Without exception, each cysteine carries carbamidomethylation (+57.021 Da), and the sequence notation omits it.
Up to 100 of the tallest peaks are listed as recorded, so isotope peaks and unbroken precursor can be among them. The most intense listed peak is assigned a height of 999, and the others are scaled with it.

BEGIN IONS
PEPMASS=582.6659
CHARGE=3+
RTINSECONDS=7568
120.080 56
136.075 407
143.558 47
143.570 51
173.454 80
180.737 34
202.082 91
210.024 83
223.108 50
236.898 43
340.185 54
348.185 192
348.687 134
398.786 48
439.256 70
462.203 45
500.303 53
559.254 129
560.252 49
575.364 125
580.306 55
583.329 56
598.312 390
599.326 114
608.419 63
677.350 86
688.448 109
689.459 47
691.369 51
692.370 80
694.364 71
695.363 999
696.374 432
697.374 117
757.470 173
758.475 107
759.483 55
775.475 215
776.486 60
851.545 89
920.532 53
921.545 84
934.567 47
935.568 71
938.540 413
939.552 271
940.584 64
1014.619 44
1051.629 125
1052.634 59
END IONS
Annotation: 598.312 y6, 695.363 y7, 348.185 y7²⁺, 575.364 b5, 688.448 b6, 775.475 b7, 938.540 b8, 1051.629 b9, 580.306 y6-H2O, 677.350 y7-H2O, 757.470 b7-H2O, 920.532 b8-H2O, 340.185 internal PEL, 439.256 internal PELV, 136.075 Imm-Y, 348.687 y7²⁺ isotope, 758.475 b7-H2O isotope, 759.483 b7-H2O 2nd isotope, 776.486 b7 isotope, 1052.634 b9 isotope
Best hit: K(+8)PELVISYLPPGMASK(+8)
Estimated probability: 0.90
Competing matches: none found
Formula: C68[13C]12H132N14[15N]4O22S
Calculated mass: 1744.9768 Da
Error: -0.5 ppm
Matched intensity: 60%
Observed mass: 1744.976 Da
Order taken from the database: K1-V5, P11-K16

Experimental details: Sample species: Homo sapiens. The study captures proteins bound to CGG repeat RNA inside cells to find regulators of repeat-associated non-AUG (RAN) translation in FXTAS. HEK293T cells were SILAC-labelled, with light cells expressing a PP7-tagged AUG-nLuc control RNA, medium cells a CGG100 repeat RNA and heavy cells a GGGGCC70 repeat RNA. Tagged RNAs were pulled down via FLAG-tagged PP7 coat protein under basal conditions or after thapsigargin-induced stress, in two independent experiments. Sample details: strain: HEK293T; material: cells; extract: FLAG pull-down of PP7-tagged RNA. Digestion enzyme: trypsin. Instrument = Orbitrap Fusion; fragmentation = HCD.